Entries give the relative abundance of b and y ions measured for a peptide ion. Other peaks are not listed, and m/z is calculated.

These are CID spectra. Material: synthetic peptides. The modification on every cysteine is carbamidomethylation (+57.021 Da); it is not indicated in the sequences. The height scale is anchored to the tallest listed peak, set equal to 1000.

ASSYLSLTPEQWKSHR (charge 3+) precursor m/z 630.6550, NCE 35
409.172,20[b4+] 522.256,80[b5+] 534.273,180[y8++] 584.797,280[y9++] 609.288,40[b6+]
641.339,200[y10++] 684.855,1000[y11++] 722.372,30[b7+] 741.397,540[y12++] 823.420,210[b8+]
858.423,10[b15++] 866.444,360[y14++] 909.960,30[y15++]

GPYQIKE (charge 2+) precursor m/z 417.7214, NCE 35
148.060,550[y1+] 155.081,230[b2+] 259.153,60[y4++] 276.155,550[y2+] 318.145,320[b3+]
340.684,550[y5++] 344.195,330[b6++] 389.239,1000[y3+] 446.203,350[b4+] 517.298,560[y4+]
559.287,900[b5+] 680.361,800[y5+] 687.382,730[b6+]

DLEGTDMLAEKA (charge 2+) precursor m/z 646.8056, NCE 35
218.150,160[y2+] 229.118,120[b2+] 331.681,40[y6++] 347.193,100[y3+] 358.161,130[b3+]
389.194,40[y7++] 415.182,50[b4+] 418.230,210[y4+] 439.718,40[y8++] 468.229,70[y9++]
516.230,190[b5+] 531.314,140[y5+] 532.750,250[y10++] 589.292,340[y11++] 602.282,1000[b11++]
631.257,320[b6+] 662.354,100[y6+] 762.297,270[b7+] 777.381,240[y7+] 875.382,270[b8+]
878.429,240[y8+] 935.450,380[y9+] 946.419,160[b9+] 1064.493,160[y10+] 1075.461,490[b10+]

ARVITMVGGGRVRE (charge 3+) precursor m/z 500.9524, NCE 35
228.146,125[b2+] 327.214,62[b3+] 365.701,125[y7++] 403.230,125[y3+] 415.236,125[y8++]
440.298,125[b4+] 443.252,188[b9++] 471.763,250[b10++] 480.756,312[y9++] 531.280,312[y10++]
541.346,375[b5+] 549.814,125[b11++] 559.331,188[y4+] 587.822,438[y11++] 599.348,188[b12++]
637.356,1000[y12++] 672.386,688[b6+] 673.374,312[y6+] 677.398,312[b13++] 730.395,62[y7+]
771.455,125[b7+]

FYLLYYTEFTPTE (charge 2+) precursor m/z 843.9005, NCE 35
249.108,20[y2+] 311.139,120[b2+] 346.161,520[y3+] 424.223,140[b3+] 447.209,300[y4+]
537.307,220[b4+] 594.277,90[y5+] 700.370,780[b5+] 723.320,600[y6+] 824.367,760[y7+]
863.434,460[b6+] 964.482,470[b7+] 987.431,1000[y8+] 1093.524,210[b8+] 1150.494,360[y9+]
1240.593,350[b9+] 1263.578,120[y10+] 1341.640,550[b10+] 1376.662,30[y11+] 1539.725,30[y12+]